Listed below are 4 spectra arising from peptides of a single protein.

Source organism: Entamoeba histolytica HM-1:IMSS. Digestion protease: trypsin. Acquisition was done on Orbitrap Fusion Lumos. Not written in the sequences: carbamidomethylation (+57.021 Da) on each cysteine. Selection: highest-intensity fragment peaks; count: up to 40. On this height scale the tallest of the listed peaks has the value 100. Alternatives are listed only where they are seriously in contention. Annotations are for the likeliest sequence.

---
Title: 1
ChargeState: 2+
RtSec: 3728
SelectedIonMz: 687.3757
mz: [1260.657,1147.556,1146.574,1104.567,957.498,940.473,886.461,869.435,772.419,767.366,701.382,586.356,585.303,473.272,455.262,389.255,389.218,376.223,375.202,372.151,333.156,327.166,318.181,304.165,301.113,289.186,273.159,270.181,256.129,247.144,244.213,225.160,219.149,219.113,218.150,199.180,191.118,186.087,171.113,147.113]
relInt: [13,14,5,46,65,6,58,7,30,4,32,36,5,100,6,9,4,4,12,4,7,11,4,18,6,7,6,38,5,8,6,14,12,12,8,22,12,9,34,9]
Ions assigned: 147.113 y1 +K, 218.150 y2 +A, 289.186 y3 +A, 376.223 y4 +S, 473.272 y5 +P, 586.356 y6 +L, 701.382 y7 +D, 772.419 y8 +A, 886.461 y9 +N, 957.498 y10 +A, 1104.567 y11 +F, 1260.657 y13 +GV, 171.113 b2 +IG, 270.181 b3 +V, 455.262 y5-H2O, 869.435 y9-NH3, 940.473 y10-NH3, 585.303 b6-NH3, 186.087 int(AN), 191.118 int(FA-CO), 219.113 int(FA), 219.149 int(VF-CO), 247.144 int(VF), 256.129 int(PSA), 301.113 int(NAD), 304.165 int(GVF), 318.181 int(VFA), 327.166 int(PSAA), 333.156 int(FAN), 372.151 int(ANAD), 375.202 int(GVFA)
ID: IGVFANADLPSAAK, probability 99%

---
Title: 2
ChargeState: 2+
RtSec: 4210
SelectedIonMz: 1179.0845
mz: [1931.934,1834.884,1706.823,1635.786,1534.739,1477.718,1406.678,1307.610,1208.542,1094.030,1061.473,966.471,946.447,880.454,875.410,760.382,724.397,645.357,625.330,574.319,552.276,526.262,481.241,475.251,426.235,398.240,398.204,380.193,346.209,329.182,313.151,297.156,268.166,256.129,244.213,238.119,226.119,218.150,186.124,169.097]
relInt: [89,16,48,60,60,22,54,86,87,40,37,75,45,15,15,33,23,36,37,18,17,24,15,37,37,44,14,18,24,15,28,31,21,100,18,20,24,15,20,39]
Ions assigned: 218.150 y2 +AK, 346.209 y3 +Q, 475.251 y4 +E, 574.319 y5 +V, 645.357 y6 +A, 760.382 y7 +D, 875.410 y8 +D, 946.447 y9 +A, 1061.473 y10 +D, 1208.542 y11 +F, 1307.610 y12 +V, 1406.678 y13 +V, 1477.718 y14 +A, 1534.739 y15 +G, 1635.786 y16 +T, 1706.823 y17 +A, 1834.884 y19 +GA, 1931.934 y20 +P, 966.471 y20 2+, 1094.030 y23 2+ +PAS, 268.166 b3 +GLP, 426.235 b5 +AS, 880.454 b11, 329.182 y3-NH3, 398.240 a5, 169.097 int(PA), 226.119 int(PGA), 238.119 int(PAS-H2O), 256.129 int(PAS), 297.156 int(PGAA), 313.151 int(ASPG), 398.204 int(PGAAT), 481.241 int(PASPGA)
ID: GLPASPGAATGAVVFDADDAVEQAK, probability 99%

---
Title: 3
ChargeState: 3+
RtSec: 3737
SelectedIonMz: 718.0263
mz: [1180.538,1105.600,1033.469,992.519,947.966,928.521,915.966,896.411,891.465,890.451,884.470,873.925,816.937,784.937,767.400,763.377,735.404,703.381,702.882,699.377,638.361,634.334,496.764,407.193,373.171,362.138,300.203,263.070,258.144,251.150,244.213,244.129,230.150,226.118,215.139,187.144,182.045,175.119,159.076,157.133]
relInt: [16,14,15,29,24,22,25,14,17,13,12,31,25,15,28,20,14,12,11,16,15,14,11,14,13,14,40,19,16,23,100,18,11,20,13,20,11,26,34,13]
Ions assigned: 175.119 y1 +R, 634.334 y5, 763.377 y6 +E, 891.465 y7 +K, 992.519 y8 +T, 496.764 y8 2+, 1105.600 y9 +I, 638.361 y11 2+ +GL, 702.882 y12 2+ +E, 767.400 y13 2+ +E, 816.937 y14 2+ +V, 890.451 y15 2+ +M[Oxidation], 947.966 y16 2+ +D, 159.076 b2 +TG, 258.144 b3 +V, 373.171 b4 +D, 915.966 b17 2+, 699.377 y6-CH4SO, 928.521 y8-CH4SO, 735.404 y13-CH4SO 2+, 784.937 y14-CH4SO 2+, 230.150 a3, 187.144 int(IT-CO), 215.139 int(IT), 263.070 int(DM[Oxidation]), 362.138 int(VDM[Oxidation]), 703.381 y12 2+ M+1
ID: TGVDM[Oxidation]VEEGLITKEQAIM[Oxidation]R, probability 99%

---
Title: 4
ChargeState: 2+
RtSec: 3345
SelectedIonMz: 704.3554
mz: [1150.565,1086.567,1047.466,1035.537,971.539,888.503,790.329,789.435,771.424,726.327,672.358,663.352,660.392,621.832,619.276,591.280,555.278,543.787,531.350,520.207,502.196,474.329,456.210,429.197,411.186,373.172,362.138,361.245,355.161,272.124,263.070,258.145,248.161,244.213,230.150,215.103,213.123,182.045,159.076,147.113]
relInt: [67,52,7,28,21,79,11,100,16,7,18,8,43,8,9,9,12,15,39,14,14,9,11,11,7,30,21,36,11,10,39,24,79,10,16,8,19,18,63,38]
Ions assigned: 147.113 y1 +K, 248.161 y2 +T, 361.245 y3 +I, 474.329 y4 +L, 531.350 y5 +G, 660.392 y6 +E, 789.435 y7 +E, 888.503 y8 +V, 1035.537 y9 +M[Oxidation], 1150.565 y10 +D, 159.076 b2 +TG, 258.145 b3 +V, 373.172 b4 +D, 520.207 b5 +M[Oxidation], 619.276 b6 +V, 1047.466 b10, 771.424 y7-H2O, 971.539 y9-CH4SO, 1086.567 y10-CH4SO, 355.161 b4-H2O, 456.210 b5-CH4SO, 502.196 b5-H2O, 555.278 b6-CH4SO, 230.150 a3, 591.280 a6, 672.358 precursor-CH4SO 2+, 215.103 int(VD), 263.070 int(DM[Oxidation]), 272.124 int(GVD), 362.138 int(VDM[Oxidation]), 429.197 int(EEGL)
ID: TGVDM[Oxidation]VEEGLITK, probability 99%

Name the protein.
Pyruvate, phosphate dikinase (PPDK, P37213).

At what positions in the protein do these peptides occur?
TGVDMVEEGLITK (351-363), TGVDMVEEGLITKEQAIMR (351-369), GLPASPGAATGAVVFDADDAVEQAK (395-419), IGVFANADLPSAAK (534-547).

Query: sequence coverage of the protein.
Out of 885 residues, 58; that is 7%.